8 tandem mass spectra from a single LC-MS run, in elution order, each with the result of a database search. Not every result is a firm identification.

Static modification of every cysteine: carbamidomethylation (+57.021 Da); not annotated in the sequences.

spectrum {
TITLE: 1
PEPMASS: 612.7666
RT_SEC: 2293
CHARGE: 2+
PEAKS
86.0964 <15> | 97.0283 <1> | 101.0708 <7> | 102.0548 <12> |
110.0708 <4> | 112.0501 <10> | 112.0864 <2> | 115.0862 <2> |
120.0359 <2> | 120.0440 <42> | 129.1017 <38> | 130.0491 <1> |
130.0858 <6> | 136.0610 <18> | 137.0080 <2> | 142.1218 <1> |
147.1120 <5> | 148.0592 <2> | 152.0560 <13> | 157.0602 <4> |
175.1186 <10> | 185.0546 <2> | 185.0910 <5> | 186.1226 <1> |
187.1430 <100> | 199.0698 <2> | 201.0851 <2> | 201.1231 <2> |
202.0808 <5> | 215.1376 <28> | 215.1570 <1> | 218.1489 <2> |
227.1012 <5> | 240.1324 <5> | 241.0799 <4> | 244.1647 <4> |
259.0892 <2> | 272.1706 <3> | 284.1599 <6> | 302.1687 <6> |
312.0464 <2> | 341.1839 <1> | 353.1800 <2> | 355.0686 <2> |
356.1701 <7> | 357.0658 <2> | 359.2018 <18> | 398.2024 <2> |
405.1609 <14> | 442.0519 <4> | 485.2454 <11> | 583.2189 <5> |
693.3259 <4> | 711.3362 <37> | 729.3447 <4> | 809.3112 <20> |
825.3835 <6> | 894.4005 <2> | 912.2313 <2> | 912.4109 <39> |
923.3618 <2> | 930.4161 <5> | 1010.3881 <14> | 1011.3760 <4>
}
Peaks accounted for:
175.1186 → y1 +R
359.2018 → y3 +PS
583.2189 → y5 +GS(ph)
809.3112 → y7 +PE
405.1609 → y7 2+
923.3618 → y8 +N
1010.3881 → y9 +S
215.1376 → b2 +TI
302.1687 → b3 +S
485.2454 → y5-H3PO4
711.3362 → y7-H3PO4
356.1701 → y7-H3PO4 2+
825.3835 → y8-H3PO4
912.4109 → y9-H3PO4
284.1599 → b3-H2O
398.2024 → b4-H2O
187.1430 → a2
185.0910 → internal-PS
201.1231 → internal-IS
202.0808 → internal-SN
227.1012 → internal-PE
86.0964 → immonium L/I
102.0548 → immonium E
112.0864 → immonium R-NH3
Leading candidate: TISNPEGS(ph)PSR, 0.98
Share of listed intensity explained: 62%

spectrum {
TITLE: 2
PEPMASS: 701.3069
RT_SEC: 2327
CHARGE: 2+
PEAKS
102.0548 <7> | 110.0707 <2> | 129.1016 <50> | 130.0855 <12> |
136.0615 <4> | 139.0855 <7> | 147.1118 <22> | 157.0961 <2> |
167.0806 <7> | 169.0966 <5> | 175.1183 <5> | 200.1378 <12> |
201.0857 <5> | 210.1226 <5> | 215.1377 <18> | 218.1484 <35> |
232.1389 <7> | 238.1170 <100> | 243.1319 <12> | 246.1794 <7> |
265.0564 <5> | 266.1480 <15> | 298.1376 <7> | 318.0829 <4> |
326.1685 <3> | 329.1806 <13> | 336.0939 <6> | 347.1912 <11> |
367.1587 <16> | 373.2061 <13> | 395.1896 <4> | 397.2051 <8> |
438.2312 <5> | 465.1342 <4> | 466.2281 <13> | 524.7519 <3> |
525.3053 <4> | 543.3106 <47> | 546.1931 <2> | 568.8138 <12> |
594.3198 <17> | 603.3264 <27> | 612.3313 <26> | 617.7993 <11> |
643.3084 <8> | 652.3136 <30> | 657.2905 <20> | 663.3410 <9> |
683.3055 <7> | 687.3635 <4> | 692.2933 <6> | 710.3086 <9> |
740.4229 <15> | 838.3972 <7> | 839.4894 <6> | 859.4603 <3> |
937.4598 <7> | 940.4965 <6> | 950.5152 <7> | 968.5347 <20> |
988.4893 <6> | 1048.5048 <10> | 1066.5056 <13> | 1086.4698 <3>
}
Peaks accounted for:
147.1118 → y1 +K
218.1484 → y2 +A
347.1912 → y3 +E
543.3106 → y5 +PV
710.3086 → y6 +S(ph)
838.3972 → y7 +K
937.4598 → y8 +V
1066.5056 → y9 +E
617.7993 → y11 2+ +PA
265.0564 → b2 +S(ph)P
336.0939 → b3 +A
465.1342 → b4 +E
692.2933 → b6 +VK
129.1016 → y1-H2O
130.0855 → y1-NH3
200.1378 → y2-H2O
329.1806 → y3-H2O
525.3053 → y5-H2O
612.3313 → y6-H3PO4
740.4229 → y7-H3PO4
839.4894 → y8-H3PO4
968.5347 → y9-H3PO4
1048.5048 → y9-H2O
524.7519 → y9-H2O 2+
568.8138 → y11-H3PO4 2+
167.0806 → b2-H3PO4
238.1170 → b3-H3PO4
318.0829 → b3-H2O
367.1587 → b4-H3PO4
466.2281 → b5-H3PO4
546.1931 → b5-H2O
594.3198 → b6-H3PO4
1086.4698 → b10-H3PO4
652.3136 → precursor-H3PO4 2+
169.0966 → internal-PA
201.0857 → internal-AE
298.1376 → internal-PAE
326.1685 → internal-PVE
397.2051 → internal-PAEV
102.0548 → immonium E
Leading candidate: S(ph)PAEVKS(ph)PVEAK, 0.99
Share of listed intensity explained: 75%; Protein match: Neurofilament heavy polypeptide (Nefh, P16884); Location: 606-617; Protein's organism: Rattus norvegicus

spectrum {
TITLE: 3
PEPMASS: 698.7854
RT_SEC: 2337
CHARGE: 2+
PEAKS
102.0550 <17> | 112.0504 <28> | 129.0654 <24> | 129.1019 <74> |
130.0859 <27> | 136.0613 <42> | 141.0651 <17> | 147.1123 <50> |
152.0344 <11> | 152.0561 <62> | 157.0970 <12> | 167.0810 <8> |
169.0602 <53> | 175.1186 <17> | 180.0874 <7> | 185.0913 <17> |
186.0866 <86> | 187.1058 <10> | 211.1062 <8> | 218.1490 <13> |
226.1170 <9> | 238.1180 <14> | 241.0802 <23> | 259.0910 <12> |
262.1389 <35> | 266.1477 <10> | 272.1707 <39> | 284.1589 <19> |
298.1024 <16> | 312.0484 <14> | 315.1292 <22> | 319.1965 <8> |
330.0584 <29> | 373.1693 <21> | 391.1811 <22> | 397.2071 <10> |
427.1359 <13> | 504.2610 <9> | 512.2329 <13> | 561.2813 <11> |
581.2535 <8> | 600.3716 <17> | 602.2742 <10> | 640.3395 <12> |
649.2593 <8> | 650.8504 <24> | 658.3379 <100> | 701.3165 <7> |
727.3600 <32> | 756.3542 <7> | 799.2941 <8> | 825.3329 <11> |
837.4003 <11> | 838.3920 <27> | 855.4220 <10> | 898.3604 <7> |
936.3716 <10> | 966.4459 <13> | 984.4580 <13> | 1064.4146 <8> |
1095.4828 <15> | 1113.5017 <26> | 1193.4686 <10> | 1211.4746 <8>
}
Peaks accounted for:
147.1123 → y1 +K
262.1389 → y2 +D
391.1811 → y3 +E
504.2610 → y4 +L
561.2813 → y5 +G
658.3379 → y6 +P
825.3329 → y7 +S(ph)
1211.4746 → y10 +EEQ
186.0866 → b2 +GQ
315.1292 → b3 +E
129.1019 → y1-H2O
130.0859 → y1-NH3
373.1693 → y3-H2O
727.3600 → y7-H3PO4
855.4220 → y8-H3PO4
936.3716 → y8-NH3
984.4580 → y9-H3PO4
1113.5017 → y10-H3PO4
1193.4686 → y10-H2O
169.0602 → b2-NH3
298.1024 → b3-NH3
241.0802 → internal-EE-H2O
259.0910 → internal-EE
397.2071 → internal-PGLE
512.2329 → internal-PGLED
102.0550 → immonium E
Leading candidate: GQEEQS(ph)PGLEDK, 0.99
Share of listed intensity explained: 54%; Protein match: Reticulon-1 (Rtn1, Q64548); Location: 205-216; Protein's organism: Rattus norvegicus

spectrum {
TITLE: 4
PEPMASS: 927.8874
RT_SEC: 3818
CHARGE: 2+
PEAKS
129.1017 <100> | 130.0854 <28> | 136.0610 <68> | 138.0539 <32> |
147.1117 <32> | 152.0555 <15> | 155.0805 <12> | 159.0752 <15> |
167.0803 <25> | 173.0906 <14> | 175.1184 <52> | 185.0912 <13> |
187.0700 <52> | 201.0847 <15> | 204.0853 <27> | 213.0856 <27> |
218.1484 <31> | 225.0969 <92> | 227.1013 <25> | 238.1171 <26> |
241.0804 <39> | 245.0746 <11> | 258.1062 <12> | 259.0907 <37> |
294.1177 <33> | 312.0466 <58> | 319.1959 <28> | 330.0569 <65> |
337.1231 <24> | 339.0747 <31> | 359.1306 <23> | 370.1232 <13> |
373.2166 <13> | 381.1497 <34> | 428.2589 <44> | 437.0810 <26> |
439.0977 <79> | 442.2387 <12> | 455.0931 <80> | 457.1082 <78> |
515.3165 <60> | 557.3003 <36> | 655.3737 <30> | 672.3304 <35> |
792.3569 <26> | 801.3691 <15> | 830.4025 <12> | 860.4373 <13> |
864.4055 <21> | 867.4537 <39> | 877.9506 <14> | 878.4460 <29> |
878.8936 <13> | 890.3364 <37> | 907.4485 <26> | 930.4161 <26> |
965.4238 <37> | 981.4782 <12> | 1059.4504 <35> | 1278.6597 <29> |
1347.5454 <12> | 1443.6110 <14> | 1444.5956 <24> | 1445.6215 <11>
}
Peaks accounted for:
147.1117 → y1 +K
218.1484 → y2 +A
319.1959 → y3 +T
515.3165 → y5 +PV
965.4238 → y9
225.0969 → b2 +SH
890.3364 → b8
129.1017 → y1-H2O
130.0854 → y1-NH3
655.3737 → y7-H3PO4
867.4537 → y9-H3PO4
1278.6597 → y13-H3PO4
294.1177 → b3-H3PO4
381.1497 → b4-H3PO4
792.3569 → b8-H3PO4
878.8936 → precursor-H3PO4 2+
Leading candidate: SHS(ph)SPSLNPDAS(ph)PVTAK, 0.55; SHSS(ph)PSLNPDAS(ph)PVTAK, 0.35
Localization is not certain.
Protein match: Pleckstrin and Sec7 domain containing 3 (Psd3, A0A8I5Y8H6); Location: 1257-1273; Protein's organism: Rattus norvegicus

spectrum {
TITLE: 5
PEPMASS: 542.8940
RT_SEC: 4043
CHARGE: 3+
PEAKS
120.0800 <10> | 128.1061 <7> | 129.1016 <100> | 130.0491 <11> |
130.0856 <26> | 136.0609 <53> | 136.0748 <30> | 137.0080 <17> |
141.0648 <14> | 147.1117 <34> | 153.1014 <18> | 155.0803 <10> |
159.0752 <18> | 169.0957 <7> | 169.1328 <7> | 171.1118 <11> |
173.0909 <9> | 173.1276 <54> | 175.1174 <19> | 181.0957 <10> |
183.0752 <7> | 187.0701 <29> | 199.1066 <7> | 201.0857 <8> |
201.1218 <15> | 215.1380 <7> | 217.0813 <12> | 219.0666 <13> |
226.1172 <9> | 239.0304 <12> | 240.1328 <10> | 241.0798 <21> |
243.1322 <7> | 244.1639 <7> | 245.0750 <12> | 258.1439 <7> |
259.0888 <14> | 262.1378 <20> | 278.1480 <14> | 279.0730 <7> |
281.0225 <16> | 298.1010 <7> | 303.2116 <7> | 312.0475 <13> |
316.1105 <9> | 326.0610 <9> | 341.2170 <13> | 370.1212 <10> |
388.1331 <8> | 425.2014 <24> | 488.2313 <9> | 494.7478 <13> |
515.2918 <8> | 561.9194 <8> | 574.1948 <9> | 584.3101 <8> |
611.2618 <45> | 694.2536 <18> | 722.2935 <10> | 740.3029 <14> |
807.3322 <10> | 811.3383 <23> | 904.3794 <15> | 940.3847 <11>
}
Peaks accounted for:
147.1117 → y1 +K
262.1378 → y2 +D
425.2014 → y3 +Y
611.2618 → y5 +GE
740.3029 → y6 +E
811.3383 → y7 +A
940.3847 → y8 +E
187.0701 → b2 +GE
316.1105 → b3 +E
574.1948 → b5 +EE
129.1016 → y1-H2O
130.0856 → y1-NH3
722.2935 → y6-H2O
298.1010 → b3-H2O
159.0752 → a2
370.1212 → internal-EEE-H2O
388.1331 → internal-EEE
136.0748 → immonium Y
Leading candidate: GEEEEIEAEGEYDK, 0.99
Share of listed intensity explained: 42%; Protein match: Microtubule-associated protein 2 (Map2, P15146); Location: 1241-1254; Protein's organism: Rattus norvegicus

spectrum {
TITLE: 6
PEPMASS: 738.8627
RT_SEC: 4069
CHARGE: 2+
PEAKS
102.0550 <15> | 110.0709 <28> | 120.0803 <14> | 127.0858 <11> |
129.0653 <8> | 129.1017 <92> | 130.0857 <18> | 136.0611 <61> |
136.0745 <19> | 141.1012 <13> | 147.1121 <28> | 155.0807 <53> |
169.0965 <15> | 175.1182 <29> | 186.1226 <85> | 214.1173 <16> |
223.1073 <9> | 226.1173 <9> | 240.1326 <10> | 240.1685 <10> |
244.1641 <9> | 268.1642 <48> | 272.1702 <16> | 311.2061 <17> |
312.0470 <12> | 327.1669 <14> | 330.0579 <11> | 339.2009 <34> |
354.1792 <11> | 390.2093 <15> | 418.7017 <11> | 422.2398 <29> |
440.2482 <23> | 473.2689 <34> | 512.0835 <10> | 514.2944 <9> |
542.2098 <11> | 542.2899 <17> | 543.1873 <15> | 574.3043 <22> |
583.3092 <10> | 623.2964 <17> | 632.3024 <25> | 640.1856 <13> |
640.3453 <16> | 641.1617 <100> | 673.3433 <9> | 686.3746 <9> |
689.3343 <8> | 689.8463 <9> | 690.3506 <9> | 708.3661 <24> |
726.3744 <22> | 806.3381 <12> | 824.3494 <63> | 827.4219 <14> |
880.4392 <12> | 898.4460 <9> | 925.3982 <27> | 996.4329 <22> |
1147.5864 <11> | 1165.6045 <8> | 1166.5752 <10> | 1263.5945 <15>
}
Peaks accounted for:
147.1121 → y1 +K
473.2689 → y4 +PTQ
824.3494 → y7 +PSS(ph)
925.3982 → y8 +T
996.4329 → y9 +A
1263.5945 → y12 +PGL
632.3024 → y12 2+
214.1173 → b2 +NV
129.1017 → y1-H2O
130.0857 → y1-NH3
542.2899 → y5-H3PO4
726.3744 → y7-H3PO4
806.3381 → y7-H2O
827.4219 → y8-H3PO4
1165.6045 → y12-H3PO4
583.3092 → y12-H3PO4 2+
623.2964 → y12-H2O 2+
186.1226 → a2
268.1642 → internal-PGL
327.1669 → internal-PTQ
339.2009 → internal-PGLA
440.2482 → internal-PGLAT
Leading candidate: NVPGLATPSS(ph)PTQK, 0.85
Share of listed intensity explained: 47%; Protein match: Protein phosphatase 6, regulatory subunit 2 (Ppp6r2, A0A0G2JV49); Location: 687-700; Protein's organism: Rattus norvegicus

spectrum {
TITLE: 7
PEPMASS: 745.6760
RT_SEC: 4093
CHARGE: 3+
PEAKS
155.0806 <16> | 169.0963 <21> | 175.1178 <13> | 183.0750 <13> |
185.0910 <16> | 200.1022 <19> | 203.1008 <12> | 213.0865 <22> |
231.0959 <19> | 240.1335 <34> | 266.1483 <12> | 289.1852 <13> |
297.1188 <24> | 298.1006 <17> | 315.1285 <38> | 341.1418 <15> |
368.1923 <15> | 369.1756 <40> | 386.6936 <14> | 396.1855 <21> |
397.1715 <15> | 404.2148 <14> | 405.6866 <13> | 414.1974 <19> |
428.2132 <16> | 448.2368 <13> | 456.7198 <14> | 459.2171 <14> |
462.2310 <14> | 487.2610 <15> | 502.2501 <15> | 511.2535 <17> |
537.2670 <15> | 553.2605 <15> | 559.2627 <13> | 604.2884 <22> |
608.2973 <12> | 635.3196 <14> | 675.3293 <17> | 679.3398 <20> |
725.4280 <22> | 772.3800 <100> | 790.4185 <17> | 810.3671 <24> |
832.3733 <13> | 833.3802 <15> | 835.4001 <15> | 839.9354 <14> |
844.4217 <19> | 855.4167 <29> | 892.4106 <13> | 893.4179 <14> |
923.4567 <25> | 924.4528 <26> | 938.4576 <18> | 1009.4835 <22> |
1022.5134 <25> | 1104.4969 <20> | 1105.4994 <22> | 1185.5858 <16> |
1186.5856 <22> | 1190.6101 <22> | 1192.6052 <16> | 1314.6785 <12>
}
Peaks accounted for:
289.1852 → y3 +AAK
404.2148 → y4 +D
604.2884 → y6 +AE
675.3293 → y7 +A
772.3800 → y8 +P
386.6936 → y8 2+
200.1022 → b2 +QA
315.1285 → b3 +D
414.1974 → b4 +V
511.2535 → b5 +P
855.4167 → y9-H3PO4
428.2132 → y9-H3PO4 2+
183.0750 → b2-NH3
297.1188 → b3-H2O
298.1006 → b3-NH3
396.1855 → b4-H2O
397.1715 → b4-NH3
635.3196 → b7-H2O
240.1335 → internal-PAA
369.1756 → internal-PAAE
Leading candidate: QADVPAAVTDAAATT(ph)PAAEDAAK, 0.80

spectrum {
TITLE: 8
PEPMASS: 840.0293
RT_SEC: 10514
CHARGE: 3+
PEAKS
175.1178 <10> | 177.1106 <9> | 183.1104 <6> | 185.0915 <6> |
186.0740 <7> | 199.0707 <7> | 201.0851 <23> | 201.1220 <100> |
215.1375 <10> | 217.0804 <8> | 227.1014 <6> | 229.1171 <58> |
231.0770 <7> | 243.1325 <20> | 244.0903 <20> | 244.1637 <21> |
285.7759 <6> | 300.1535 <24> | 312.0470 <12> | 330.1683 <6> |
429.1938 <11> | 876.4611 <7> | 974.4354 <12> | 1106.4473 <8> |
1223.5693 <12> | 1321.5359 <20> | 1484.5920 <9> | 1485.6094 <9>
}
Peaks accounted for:
244.1637 → y2 +PK
974.4354 → y9
1321.5359 → y12 +SEM
1484.5920 → y13 +Y
229.1171 → b2 +DL
300.1535 → b3 +A
429.1938 → b4 +E
876.4611 → y9-H3PO4
1223.5693 → y12-H3PO4
201.1220 → a2
199.0707 → internal-SE-H2O
201.0851 → internal-AE
215.1375 → internal-EL-CO
217.0804 → internal-SE
243.1325 → internal-EL
Leading candidate: DLAEFSELEYSEMGSSFKGS(ph)PK, 0.65; DLAEFSELEYSEMGSS(ph)FKGSPK, 0.15; DLAEFSELEYSEMGS(ph)SFKGSPK, 0.10
Localization is not certain.
Protein match: Reticulon-4 (Rtn4, Q9JK11); Location: 276-297; Protein's organism: Rattus norvegicus

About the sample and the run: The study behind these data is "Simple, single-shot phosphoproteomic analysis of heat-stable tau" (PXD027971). The study covers Macaca mulatta and Rattus norvegicus. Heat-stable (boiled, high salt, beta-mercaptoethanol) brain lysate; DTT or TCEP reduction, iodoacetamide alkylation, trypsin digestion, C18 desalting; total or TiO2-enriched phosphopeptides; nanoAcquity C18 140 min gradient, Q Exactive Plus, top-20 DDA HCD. The digest was prepared with trypsin.